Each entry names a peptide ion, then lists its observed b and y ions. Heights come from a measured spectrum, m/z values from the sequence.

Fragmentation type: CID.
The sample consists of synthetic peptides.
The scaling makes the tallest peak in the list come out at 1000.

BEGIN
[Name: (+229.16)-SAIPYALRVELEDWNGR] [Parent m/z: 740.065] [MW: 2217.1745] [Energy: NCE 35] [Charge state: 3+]
Peak m/z|relative abundance|assignment
317.202|47|b1+
346.183|12|y3+
388.239|129|b2+
501.323|271|b3+
532.263|706|y4+
551.335|129|b8++
600.869|12|b9++
637.318|12|y10++
647.290|118|y5+
665.390|177|b10++
721.932|59|b11++
761.440|59|b5+
776.332|47|y6+
786.453|247|b12++
832.477|106|b6+
843.967|1000|b13++
859.436|224|y14++
889.416|141|y7+
915.979|59|y15++
937.006|47|b14++
945.561|47|b7+
951.497|94|y16++
994.028|106|b15++
1018.459|71|y8+
1022.539|129|b16++
1117.527|94|y9+
END

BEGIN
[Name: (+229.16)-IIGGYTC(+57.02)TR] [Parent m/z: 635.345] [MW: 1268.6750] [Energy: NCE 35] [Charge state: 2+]
Peak m/z|relative abundance|assignment
276.167|30|y2+
343.254|600|b1+
407.679|10|y7++
436.197|40|y3+
456.338|290|b2+
464.221|20|y8++
513.360|150|b3+
537.245|70|y4+
570.381|240|b4+
700.308|30|y5+
733.445|210|b5+
757.330|150|y6+
814.351|800|y7+
834.492|280|b6+
927.435|1000|y8+
994.523|140|b7+
1095.571|150|b8+
END

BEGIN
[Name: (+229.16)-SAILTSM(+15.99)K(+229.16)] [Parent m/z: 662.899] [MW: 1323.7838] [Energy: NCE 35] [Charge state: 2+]
Peak m/z|relative abundance|assignment
388.239|667|b2+
501.323|1000|b3+
614.407|1000|b4+
711.391|667|y4+
715.455|333|b5+
824.475|667|y5+
937.559|333|y6+
END

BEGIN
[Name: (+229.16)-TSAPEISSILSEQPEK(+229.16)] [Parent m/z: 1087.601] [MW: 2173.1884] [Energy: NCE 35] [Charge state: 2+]
Peak m/z|relative abundance|assignment
331.218|80|b1+
376.276|290|y1+
418.250|220|b2+
489.287|430|b3+
505.318|60|y2+
586.340|30|b4+
586.840|10|y8++
602.371|1000|y3+
715.382|470|b5+
730.430|230|y4+
794.935|10|y12++
828.466|390|b6+
843.462|30|y13++
859.472|170|y5+
878.980|200|y14++
915.498|210|b7+
922.496|60|y15++
946.504|590|y6+
1002.531|230|b8+
1059.588|580|y7+
1115.615|240|b9+
1172.672|140|y8+
1228.699|390|b10+
1259.704|180|y9+
1315.731|120|b11+
1346.736|370|y10+
1444.773|240|b12+
1459.821|170|y11+
1572.832|410|b13+
1588.863|30|y12+
1669.885|40|b14+
1685.916|430|y13+
1756.953|60|y14+
1798.927|110|b15+
1843.985|60|y15+
END

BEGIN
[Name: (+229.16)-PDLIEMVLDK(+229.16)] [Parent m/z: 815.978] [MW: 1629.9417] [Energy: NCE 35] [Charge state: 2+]
Peak m/z|relative abundance|assignment
376.276|960|y1+
442.250|1000|b2+
491.303|200|y2+
555.334|430|b3+
604.387|310|y3+
668.418|390|b4+
703.455|240|y4+
797.461|460|b5+
834.496|310|y5+
928.501|390|b6+
963.538|440|y6+
1027.570|410|b7+
1076.622|290|y7+
1140.654|190|b8+
1189.706|630|y8+
1255.681|790|b9+
1304.733|30|y9+
END